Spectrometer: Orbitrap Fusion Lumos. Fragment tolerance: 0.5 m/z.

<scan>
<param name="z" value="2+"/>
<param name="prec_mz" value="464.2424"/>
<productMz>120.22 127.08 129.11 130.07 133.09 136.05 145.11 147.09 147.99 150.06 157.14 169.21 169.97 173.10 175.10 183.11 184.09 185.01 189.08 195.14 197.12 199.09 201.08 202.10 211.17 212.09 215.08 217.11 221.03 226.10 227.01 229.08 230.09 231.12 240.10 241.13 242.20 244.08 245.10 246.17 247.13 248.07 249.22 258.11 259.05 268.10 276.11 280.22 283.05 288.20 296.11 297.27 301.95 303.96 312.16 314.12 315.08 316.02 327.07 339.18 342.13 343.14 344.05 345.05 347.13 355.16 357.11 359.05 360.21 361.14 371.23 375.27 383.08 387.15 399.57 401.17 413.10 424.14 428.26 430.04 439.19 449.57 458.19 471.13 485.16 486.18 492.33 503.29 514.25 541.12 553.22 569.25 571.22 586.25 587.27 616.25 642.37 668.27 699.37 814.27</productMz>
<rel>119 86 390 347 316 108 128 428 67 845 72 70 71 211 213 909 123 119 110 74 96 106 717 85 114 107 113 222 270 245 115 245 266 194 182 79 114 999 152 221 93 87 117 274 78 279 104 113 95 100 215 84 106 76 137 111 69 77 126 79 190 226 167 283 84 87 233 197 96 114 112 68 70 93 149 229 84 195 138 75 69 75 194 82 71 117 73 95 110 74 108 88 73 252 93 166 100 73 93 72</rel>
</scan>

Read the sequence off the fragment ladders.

Precursor neutral mass is 926.470 Da (m/z 464.2424, charge state 2+).

Take water plus a proton (19.018) as the start and read the y series from the C-terminus:
y? 189.08: +170.06 = tentatively A + V, or G + L/I, order unknown
y? 246.17: +57.09 = G
y? 361.14: +114.97 = D
y? 458.19: +97.05 = P
y? 571.22: +113.03 = L/I
Last y ion to whole peptide (MH+): 356.26 = a gap, left open

Here is the b series, read from the N-terminus and starting from a proton (1.007):
b2 244.08: +243.07 = tentatively D + K/Q, or E + N, or G + W, or R + S, order unknown
b3 357.11: +113.03 = L/I

Result: {243.07}LLPDG{170.06}, incomplete where a mass is shown. Any L could be I.

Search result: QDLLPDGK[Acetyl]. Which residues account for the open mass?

- QD: calculated 243.086, observed 243.07
- K[Acetyl]: calculated 170.106, observed 170.06
Whole peptide: calculated 926.471 Da, measured 926.470.

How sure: very high, 99%
Fragment matches: y1 189.08; b2-H2O 226.10; b2 244.08; y2 246.17; b3-H2O 339.18; b3 357.11; y3 361.14; y4 458.19; y5 571.22